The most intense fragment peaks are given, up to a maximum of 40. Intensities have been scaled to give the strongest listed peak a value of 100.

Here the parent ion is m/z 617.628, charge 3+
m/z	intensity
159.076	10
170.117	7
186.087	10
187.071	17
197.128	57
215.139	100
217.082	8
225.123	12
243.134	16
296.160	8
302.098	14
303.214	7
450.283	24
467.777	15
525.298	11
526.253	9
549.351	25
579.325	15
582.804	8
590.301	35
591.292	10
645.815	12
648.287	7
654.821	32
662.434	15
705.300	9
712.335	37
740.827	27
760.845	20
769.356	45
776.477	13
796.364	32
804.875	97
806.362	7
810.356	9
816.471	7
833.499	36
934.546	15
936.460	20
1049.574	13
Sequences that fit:
1. EIANDESRPMEERFK | 0.98
PTMs: none | Chemical formula: C77H123N23O28S | Calculated mass: 1849.8629 Da | Bond coverage: 8 of 14 | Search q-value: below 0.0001 | Source protein: Small ribosomal subunit protein uS14 (rpsN, Q5LW45) | Protein positions: 29-43 | Measured neutral mass: 1849.862 Da
What each peak is: 450.283 = y3 | 579.325 = y4 | 936.460 = y7 | 590.301 = y9^2 | 654.821 = y10^2 | 712.335 = y11^2 | 769.356 = y12^2 | 804.875 = y13^2 | 243.134 = b2 | 645.815 = y10-H2O^2 | 760.845 = y12-NH3^2 | 796.364 = y13-NH3^2 | 225.123 = b2-H2O | 296.160 = b3-H2O | 215.139 = a2 | 186.087 = internal AN | 217.082 = internal ES
Likely also present: ADDTGNLVFRK (2+), giving 187.071 = b2 | 302.098 = b3 | 303.214 = y2 | 549.351 = y4 | 662.434 = y5 | 776.477 = y6 | 833.499 = y7 | 934.546 = y8 | 1049.574 = y9

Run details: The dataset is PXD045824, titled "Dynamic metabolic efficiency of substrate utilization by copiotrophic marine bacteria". Species listed for the study: Alteromonas macleodii and Ruegeria pomeroyi DSS-3. Recorded for this sample: strain: DSS-3; material: cells; medium: glucose + acetate. Digestion enzyme: trypsin. Spectra were acquired on Orbitrap Fusion.